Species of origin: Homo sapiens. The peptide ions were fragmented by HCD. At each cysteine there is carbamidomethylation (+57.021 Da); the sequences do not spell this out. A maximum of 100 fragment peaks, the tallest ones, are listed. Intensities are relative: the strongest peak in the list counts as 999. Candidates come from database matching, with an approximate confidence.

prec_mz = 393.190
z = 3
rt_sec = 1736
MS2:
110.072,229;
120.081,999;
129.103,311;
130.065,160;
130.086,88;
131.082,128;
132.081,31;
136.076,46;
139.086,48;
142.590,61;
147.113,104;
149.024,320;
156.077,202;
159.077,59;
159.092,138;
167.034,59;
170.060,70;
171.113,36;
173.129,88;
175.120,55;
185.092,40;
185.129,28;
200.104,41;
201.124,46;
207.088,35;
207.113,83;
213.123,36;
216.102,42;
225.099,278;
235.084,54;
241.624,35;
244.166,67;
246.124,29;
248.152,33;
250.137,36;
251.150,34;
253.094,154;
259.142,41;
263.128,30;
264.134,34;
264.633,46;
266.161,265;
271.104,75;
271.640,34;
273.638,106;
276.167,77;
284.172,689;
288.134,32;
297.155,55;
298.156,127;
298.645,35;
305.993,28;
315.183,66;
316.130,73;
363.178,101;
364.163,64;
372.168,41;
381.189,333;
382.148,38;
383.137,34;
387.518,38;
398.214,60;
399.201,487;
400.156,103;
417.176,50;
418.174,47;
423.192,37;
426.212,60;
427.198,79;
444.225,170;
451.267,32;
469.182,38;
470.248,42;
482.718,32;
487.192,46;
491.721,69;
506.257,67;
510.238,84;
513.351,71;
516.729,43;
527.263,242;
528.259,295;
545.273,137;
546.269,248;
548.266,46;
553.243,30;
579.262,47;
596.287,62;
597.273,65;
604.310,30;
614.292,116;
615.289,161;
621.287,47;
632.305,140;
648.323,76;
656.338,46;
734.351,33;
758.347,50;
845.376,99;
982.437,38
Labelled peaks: y1 +K 147.113, y2 +H 284.172, y2++ 142.590, y3 +N[+0.9840] 399.201, y3++ 200.104, y4 +F 546.269, y4++ 273.638, y6 +TS 734.351, b2 +KW 315.183, b3 +E 444.225, b4 +T 545.273, b5 +S 632.305, y1-H2O 129.103, y1-NH3 130.086, y2-H2O 266.161, y4-H2O 528.259, y7-H2O 845.376, y7-H2O++ 423.192, y8-NH3++ 516.729, b2-NH3 298.156, b3-H2O 426.212, b3-NH3 427.198, b4-H2O 527.263, b4-H2O++ 264.134, b5-H2O 614.292, b6-H2O++ 381.189, a5 604.310, prec-NH3+++ 387.518, N[+0.9840]H-CO internal 225.099, N[+0.9840]H internal 253.094, WE-CO internal 288.134, WE internal 316.130, WET internal 417.176, SFN[+0.9840]H internal 487.192, imm. H 110.072, imm. F 120.081, imm. W 159.092
Sequence: KWETSFN[+0.9840]HK (fairly confident)
Modifications: deamidation on N7
Monoisotopic mass: 1176.5564 Da
From protein: Plasma serine protease inhibitor (SERPINA5, P05154)
Taxon: Homo sapiens
Observed mass: 1176.548 Da